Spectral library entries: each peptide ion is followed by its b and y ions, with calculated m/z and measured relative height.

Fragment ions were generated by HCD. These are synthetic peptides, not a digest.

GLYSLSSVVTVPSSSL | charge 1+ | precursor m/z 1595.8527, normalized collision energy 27
334.176, int 37 "b3+"
421.208, int 56 "b4+"
490.251, int 1000 "y5+"
534.292, int 181 "b5+"
589.319, int 309 "y6+"
621.324, int 198 "b6+"
708.356, int 146 "b7+"
807.425, int 539 "b8+"
906.493, int 634 "b9+"
1007.541, int 377 "b10+"
1062.568, int 53 "y11+"
1106.609, int 377 "b11+"

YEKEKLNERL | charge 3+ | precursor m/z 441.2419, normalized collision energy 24
132.102, int 2 "y1+"
266.148, int 3 "y4++"
288.203, int 14 "y2+"
293.113, int 155 "b2+"
322.690, int 33 "y5++"
339.676, int 18 "b5++"
386.737, int 32 "y6++"
396.219, int 60 "b6++"
417.246, int 37 "y3+"
421.208, int 6 "b3+"
451.259, int 108 "y7++"
453.240, int 11 "b7++"
515.306, int 1000 "y8++"
517.761, int 3 "b8++"
531.289, int 141 "y4+"
550.251, int 18 "b4+"
579.828, int 459 "y9++"
644.373, int 45 "y5+"
678.346, int 18 "b5+"
772.468, int 19 "y6+"
901.510, int 22 "y7+"

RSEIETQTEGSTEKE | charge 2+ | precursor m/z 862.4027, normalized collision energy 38
148.060, int 42 "y1+"
244.140, int 49 "b2+"
276.155, int 1000 "y2+"
373.183, int 302 "b3+"
405.198, int 153 "y3+"
422.712, int 19 "b7++"
473.235, int 96 "b8++"
486.267, int 211 "b4+"
506.246, int 110 "y4+"
537.757, int 14 "b9++"
566.267, int 44 "b10++"
593.278, int 57 "y5+"
615.310, int 646 "b5+"
650.299, int 179 "y6+"
716.357, int 266 "b6+"
779.342, int 58 "y7+"
844.416, int 528 "b7+"
880.389, int 68 "y8+"
945.464, int 263 "b8+"
1074.506, int 462 "b9+"
1109.496, int 37 "y10+"
1131.528, int 324 "b10+"
1218.560, int 201 "b11+"
1238.538, int 20 "y11+"
1319.607, int 140 "b12+"
1448.650, int 353 "b13+"
1567.697, int 18 "y14+"

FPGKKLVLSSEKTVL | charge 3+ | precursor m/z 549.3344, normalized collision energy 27
132.102, int 538 "y1+"
231.170, int 214 "y2+"
245.128, int 276 "b2+"
302.150, int 20 "b3+"
332.218, int 21 "y3+"
336.216, int 45 "b6++"
338.697, int 26 "y6++"
382.213, int 77 "y7++"
385.750, int 346 "b7++"
430.245, int 66 "b4+"
438.755, int 107 "y8++"
442.292, int 776 "b8++"
460.313, int 124 "y4+"
485.808, int 269 "b9++"
529.324, int 79 "b10++"
558.340, int 60 "b5+"
589.356, int 146 "y5+"
593.845, int 98 "b11++"
608.879, int 44 "y11++"
657.893, int 440 "b12++"
671.424, int 81 "b6+"
672.927, int 32 "y12++"
676.388, int 470 "y6+"
701.437, int 627 "y13++"
708.417, int 487 "b13++"
749.964, int 791 "y14++"
757.951, int 536 "b14++"
763.420, int 1000 "y7+"
770.492, int 268 "b7+"
876.504, int 321 "y8+"
883.576, int 123 "b8+"
970.608, int 30 "b9+"
975.572, int 47 "y9+"
1186.683, int 32 "b11+"

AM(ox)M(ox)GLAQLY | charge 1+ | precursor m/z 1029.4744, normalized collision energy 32
182.081, int 111 "y1+"
219.080, int 411 "b2+"
295.165, int 76 "y2+"
366.115, int 274 "b3+"
423.137, int 787 "b4+"
423.224, int 59 "y3+"
536.221, int 1000 "b5+"
735.316, int 433 "b7+"
811.402, int 68 "y7+"
848.400, int 209 "b8+"

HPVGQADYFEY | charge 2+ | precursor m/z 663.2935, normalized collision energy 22
182.081, int 502 "y1+"
235.119, int 29 "b2+"
311.124, int 182 "y2+"
334.187, int 20 "b3+"
353.169, int 32 "b7++"
434.701, int 201 "b8++"
458.192, int 90 "y3+"
508.235, int 236 "b9++"
519.267, int 42 "b5+"
572.757, int 171 "b10++"
590.305, int 60 "b6+"
621.255, int 14 "y4+"
705.331, int 279 "b7+"
868.395, int 1000 "b8+"
1015.463, int 861 "b9+"
1144.506, int 617 "b10+"

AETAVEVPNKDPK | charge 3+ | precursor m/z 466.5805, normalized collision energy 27
147.113, int 145 "y1+"
201.087, int 340 "b2+"
244.166, int 1000 "y2+"
302.135, int 40 "b3+"
399.229, int 32 "y7++"
513.285, int 61 "y9++"
548.803, int 100 "y10++"
599.327, int 280 "y11++"
698.383, int 106 "y6+"
926.494, int 42 "y8+"